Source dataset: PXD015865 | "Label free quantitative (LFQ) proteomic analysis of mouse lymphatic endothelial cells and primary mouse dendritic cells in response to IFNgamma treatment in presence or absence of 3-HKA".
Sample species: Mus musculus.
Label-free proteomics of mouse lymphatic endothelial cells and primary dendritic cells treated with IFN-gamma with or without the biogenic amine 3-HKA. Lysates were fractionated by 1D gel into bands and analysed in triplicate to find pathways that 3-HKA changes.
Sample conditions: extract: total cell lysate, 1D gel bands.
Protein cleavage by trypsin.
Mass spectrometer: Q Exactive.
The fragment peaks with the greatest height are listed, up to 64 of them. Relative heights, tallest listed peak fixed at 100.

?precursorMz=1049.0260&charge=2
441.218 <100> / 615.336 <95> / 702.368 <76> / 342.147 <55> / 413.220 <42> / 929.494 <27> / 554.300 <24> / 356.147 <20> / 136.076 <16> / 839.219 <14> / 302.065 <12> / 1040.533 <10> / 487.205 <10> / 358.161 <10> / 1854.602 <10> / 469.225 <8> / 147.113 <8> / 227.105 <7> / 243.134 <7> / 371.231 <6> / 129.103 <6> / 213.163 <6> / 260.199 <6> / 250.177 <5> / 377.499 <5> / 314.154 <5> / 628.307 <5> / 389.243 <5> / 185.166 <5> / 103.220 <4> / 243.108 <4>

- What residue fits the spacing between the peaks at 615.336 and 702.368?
  The spacing comes out at 87.032. That corresponds to serine (S), residue mass 87.032.

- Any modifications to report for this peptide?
  Yes. Mods: cyclisation to pyroglutamate on the N-terminus.

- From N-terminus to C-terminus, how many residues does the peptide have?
  It has 18 residues.

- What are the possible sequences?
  {"(-17.03)-QMVVLEDELQNISPEELK": "high"}

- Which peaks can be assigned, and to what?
  129.10 y1-H2O, 147.11 y1, 227.11 PE internal, 243.11 QN internal, 243.13 LE internal, 260.20 y2, 314.15 a3, 342.15 b3, 356.15 PEE internal, 358.16 LED internal, 371.23 y3-H2O, 389.24 y3, 413.22 a4, 441.22 b4, 487.21 LEDE internal, 554.30 b5, 615.34 y5, 702.37 y6, 929.49 y8, 1040.53 y9-NH3

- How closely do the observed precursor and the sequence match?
  Compared with the calculated m/z (1049.0246), the error amounts to +1.3 ppm.

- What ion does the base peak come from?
  m/z 441.218 = b4; the first 4 residues (QMVV), charge 1+.

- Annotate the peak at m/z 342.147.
  The peak at m/z 342.147 belongs to b3, i.e. the first 3 residues (QMV), charge 1+.